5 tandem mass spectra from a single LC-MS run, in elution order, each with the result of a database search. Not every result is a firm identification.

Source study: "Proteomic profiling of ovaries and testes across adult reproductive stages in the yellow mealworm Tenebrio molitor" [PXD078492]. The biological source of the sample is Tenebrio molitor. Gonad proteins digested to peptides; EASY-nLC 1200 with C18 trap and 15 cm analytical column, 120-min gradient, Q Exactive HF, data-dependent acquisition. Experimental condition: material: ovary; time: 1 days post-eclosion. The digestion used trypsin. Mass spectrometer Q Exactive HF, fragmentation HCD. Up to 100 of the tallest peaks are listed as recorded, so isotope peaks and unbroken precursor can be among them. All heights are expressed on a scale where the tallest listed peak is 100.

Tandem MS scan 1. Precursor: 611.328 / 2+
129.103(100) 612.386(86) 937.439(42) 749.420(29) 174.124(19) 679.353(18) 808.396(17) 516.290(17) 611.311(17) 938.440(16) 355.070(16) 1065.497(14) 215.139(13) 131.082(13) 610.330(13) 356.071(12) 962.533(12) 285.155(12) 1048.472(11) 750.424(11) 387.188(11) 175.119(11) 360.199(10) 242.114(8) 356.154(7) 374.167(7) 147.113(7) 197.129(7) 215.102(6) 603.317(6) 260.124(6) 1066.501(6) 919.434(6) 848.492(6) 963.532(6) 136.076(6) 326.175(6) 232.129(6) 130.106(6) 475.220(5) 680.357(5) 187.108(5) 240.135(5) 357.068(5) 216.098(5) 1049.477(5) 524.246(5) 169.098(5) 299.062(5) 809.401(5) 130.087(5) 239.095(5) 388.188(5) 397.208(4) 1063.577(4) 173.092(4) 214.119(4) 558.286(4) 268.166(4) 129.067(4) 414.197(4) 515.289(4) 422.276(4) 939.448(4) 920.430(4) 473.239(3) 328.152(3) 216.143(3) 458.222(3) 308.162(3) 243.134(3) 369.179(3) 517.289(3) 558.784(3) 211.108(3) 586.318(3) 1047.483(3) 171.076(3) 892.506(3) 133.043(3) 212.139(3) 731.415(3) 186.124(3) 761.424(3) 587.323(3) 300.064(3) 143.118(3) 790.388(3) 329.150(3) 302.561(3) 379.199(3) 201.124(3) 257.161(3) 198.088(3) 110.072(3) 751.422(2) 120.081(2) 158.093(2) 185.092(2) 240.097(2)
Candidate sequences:
1. [+57.0215]-TTNVPTEFKK (0.85)
Molecular formula: C54H88N14O18 | Monoisotopic mass: 1220.6401 Da
Fragment matches: 129.103 [y1-H2O], 749.420 [y6], 131.082 [a1], 962.533 [y8], 750.424 [y6 isotope], 242.114 [b2-H2O], 356.154 [b3-H2O], 374.167 [b3], 147.113 [y1], 260.124 [b2], 848.492 [y7], 963.532 [y8 isotope], 232.129 [a2], 130.106 [y1-H2O isotope], 130.087 [y1-NH3], 1063.577 [y9], 422.276 [y3], 473.239 [b4], 731.415 [y6-H2O], 751.422 [y6 2nd isotope], 120.081 [imm F]

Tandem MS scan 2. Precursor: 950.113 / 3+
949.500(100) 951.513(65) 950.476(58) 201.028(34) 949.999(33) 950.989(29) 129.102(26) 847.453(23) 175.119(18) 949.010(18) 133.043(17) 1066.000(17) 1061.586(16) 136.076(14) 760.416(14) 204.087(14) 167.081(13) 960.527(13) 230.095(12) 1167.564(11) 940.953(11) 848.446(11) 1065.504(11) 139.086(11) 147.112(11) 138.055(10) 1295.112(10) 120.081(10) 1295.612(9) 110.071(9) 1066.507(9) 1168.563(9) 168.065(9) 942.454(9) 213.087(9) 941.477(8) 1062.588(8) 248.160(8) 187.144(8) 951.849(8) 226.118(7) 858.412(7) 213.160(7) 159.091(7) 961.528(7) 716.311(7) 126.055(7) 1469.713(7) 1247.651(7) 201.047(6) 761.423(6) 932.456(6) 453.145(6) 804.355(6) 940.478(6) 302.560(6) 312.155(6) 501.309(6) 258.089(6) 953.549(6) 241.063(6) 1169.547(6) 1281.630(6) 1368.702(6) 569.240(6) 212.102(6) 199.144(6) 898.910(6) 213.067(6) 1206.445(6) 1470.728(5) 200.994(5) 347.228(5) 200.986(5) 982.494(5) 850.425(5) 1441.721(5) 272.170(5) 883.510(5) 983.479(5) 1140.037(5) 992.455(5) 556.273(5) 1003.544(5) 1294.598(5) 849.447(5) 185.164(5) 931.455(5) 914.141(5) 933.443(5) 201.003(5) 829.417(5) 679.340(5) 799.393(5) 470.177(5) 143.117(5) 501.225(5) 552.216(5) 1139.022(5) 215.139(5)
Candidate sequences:
1. C[+57.0215]PPDVFPAC[+57.0215]HNSTDSVTISGPTSAVTK at M+3 (0.85)
Molecular formula: C120H189N33O43S2 | Monoisotopic mass: 2844.3058 Da
Fragment matches: 129.102 [y1-H2O], 847.453 [y9], 133.043 [a1], 1066.000 [y21++ isotope], 1061.586 [y11], 760.416 [y8], 960.527 [y10], 230.095 [a2], 1065.504 [y21++], 147.112 [y1], 120.081 [imm F], 110.071 [imm H], 1066.507 [y21++ 2nd isotope], 1062.588 [y11 isotope], 248.160 [y2], 961.528 [y10 isotope], 716.311 [b6], 761.423 [y8 isotope], 312.155 [int PDV], 258.089 [b2], 569.240 [b5], 347.228 [y3], 556.273 [int PPDVF], 1294.598 [y25++], 470.177 [b4], 1139.022 [y22++]

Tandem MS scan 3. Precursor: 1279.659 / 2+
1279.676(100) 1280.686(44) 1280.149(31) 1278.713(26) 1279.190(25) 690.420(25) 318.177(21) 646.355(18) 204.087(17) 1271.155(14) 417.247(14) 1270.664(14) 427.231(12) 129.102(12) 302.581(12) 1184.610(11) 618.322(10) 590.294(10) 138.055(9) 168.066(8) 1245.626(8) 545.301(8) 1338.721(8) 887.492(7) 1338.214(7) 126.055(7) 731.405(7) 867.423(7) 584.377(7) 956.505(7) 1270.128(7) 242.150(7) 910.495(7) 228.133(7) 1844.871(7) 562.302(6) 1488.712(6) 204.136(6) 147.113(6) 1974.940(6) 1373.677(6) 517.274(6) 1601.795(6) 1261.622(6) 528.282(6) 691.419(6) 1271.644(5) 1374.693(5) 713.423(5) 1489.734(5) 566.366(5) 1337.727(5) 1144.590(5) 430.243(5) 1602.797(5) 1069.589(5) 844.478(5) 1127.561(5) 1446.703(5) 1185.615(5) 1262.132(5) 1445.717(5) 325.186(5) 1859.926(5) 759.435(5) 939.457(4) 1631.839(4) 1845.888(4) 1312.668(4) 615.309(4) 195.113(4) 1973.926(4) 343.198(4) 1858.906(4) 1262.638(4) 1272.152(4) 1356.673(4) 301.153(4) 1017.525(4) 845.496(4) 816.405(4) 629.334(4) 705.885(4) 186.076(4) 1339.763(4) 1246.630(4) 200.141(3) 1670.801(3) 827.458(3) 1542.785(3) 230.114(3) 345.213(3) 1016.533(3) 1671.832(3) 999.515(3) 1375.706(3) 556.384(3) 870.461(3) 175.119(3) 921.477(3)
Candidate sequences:
1. KIQTIENELDQTQEQLTQVNGK at M+1 (0.99)
Molecular formula: C107H181N31O41 | Monoisotopic mass: 2556.3031 Da
Fragment matches: 318.177 [y3], 646.355 [y6], 1271.155 [parent-NH3++ isotope], 417.247 [y4], 1270.664 [parent-NH3++], 129.102 [y1-H2O], 1184.610 [b10], 1245.626 [y11], 545.301 [y5], 887.492 [y8], 584.377 [b5], 956.505 [b8], 1270.128 [parent-H2O++], 242.150 [int IQ], 228.133 [int QV], 1844.871 [y16], 1488.712 [y13], 204.136 [y2], 147.113 [y1], 1974.940 [y17 isotope], 1373.677 [y12], 1601.795 [y14], 528.282 [y5-NH3], 713.423 [b6], 566.366 [b5-H2O], 1144.590 [y10], 1602.797 [y14 isotope], 1069.589 [b9], 1127.561 [y10-NH3], 1185.615 [b10 isotope], 325.186 [int IQT-H2O], 759.435 [y7], 939.457 [b8-NH3], 1845.888 [y16 isotope], 1312.668 [b11], 1973.926 [y17], 343.198 [int IQT], 1356.673 [y12-NH3], 301.153 [y3-NH3], 629.334 [y6-NH3], 1246.630 [y11 isotope], 1670.801 [b14], 827.458 [b7], 230.114 [int QT], 1016.533 [y9], 999.515 [y9-NH3], 870.461 [y8-NH3]

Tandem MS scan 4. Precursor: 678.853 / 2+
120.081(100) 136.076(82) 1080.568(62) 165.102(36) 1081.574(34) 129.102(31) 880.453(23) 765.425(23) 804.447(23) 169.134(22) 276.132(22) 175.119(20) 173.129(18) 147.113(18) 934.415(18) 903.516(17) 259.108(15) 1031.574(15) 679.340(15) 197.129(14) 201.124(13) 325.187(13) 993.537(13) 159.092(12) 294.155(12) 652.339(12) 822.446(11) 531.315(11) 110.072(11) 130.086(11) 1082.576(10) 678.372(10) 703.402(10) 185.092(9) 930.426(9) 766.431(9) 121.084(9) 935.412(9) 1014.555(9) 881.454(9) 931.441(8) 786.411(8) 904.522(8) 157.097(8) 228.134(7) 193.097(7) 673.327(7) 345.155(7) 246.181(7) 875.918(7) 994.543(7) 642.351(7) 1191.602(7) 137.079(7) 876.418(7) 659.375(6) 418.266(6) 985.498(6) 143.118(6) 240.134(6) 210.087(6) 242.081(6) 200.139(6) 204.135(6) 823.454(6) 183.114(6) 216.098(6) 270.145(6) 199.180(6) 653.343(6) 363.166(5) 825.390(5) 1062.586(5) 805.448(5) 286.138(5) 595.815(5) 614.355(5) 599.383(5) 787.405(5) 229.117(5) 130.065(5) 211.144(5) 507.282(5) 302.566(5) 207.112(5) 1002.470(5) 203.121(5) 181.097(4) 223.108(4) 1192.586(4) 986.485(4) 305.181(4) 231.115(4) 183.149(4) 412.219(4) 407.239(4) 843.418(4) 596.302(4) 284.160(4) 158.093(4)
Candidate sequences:
1. FQSLDINSLYR at M+1 (0.99)
Molecular formula: C61H94N16O19 | Monoisotopic mass: 1354.6881 Da
Fragment matches: 120.081 [imm F], 136.076 [imm Y], 1080.568 [y9], 1081.574 [y9 isotope], 880.453 [y7], 765.425 [y6], 276.132 [b2], 175.119 [y1], 259.108 [b2-NH3], 993.537 [y8], 652.339 [y5], 1082.576 [y9 2nd isotope], 766.431 [y6 isotope], 121.084 [imm F isotope], 881.454 [y7 isotope], 345.155 [b3-H2O], 994.543 [y8 isotope], 1191.602 [y10-NH3], 137.079 [imm Y isotope], 653.343 [y5 isotope], 363.166 [b3], 595.815 [y10-H2O++], 596.302 [y10-NH3++], 158.093 [y1-NH3]

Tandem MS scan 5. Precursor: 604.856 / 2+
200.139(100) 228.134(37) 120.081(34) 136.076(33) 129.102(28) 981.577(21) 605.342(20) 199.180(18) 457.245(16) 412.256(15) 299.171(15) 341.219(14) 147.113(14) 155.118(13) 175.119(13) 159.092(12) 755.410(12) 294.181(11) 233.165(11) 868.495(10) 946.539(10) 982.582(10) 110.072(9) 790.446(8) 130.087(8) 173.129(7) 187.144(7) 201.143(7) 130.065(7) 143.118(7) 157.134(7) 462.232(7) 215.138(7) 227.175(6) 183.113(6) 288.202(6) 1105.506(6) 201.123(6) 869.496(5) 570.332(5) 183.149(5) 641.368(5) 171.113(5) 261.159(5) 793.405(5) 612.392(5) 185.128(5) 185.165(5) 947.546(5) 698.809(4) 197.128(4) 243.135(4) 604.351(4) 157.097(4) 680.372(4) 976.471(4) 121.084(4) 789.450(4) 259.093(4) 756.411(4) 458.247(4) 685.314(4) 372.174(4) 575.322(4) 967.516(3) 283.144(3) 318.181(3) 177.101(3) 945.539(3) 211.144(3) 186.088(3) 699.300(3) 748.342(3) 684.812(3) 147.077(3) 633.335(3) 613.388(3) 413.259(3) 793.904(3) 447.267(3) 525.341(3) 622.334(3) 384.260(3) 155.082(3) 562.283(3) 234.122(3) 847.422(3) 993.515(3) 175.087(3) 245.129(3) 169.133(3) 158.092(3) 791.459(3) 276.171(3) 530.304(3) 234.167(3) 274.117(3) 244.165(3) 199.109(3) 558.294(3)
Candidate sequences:
1. [+57.0215]-AVLINALYFK (0.70)
Fragment matches: 200.139 [a2], 228.134 [b2], 120.081 [imm F], 136.076 [imm Y], 129.102 [y1-H2O], 981.577 [y8], 199.180 [int LI-CO], 457.245 [y3], 412.256 [int LINA], 299.171 [int INA], 341.219 [b3], 147.113 [y1], 755.410 [y6], 294.181 [y2], 868.495 [y7], 982.582 [y8 isotope], 130.087 [y1-NH3], 201.143 [a2 isotope], 157.134 [int AL-CO], 462.232 [int NALY], 227.175 [int LI], 869.496 [y7 isotope], 570.332 [y4], 641.368 [y5], 185.128 [int AL], 121.084 [imm F isotope], 756.411 [y6 isotope], 458.247 [y3 isotope], 186.088 [int NA], 413.259 [int LINA isotope], 158.092 [int NA-CO], 276.171 [y2-H2O]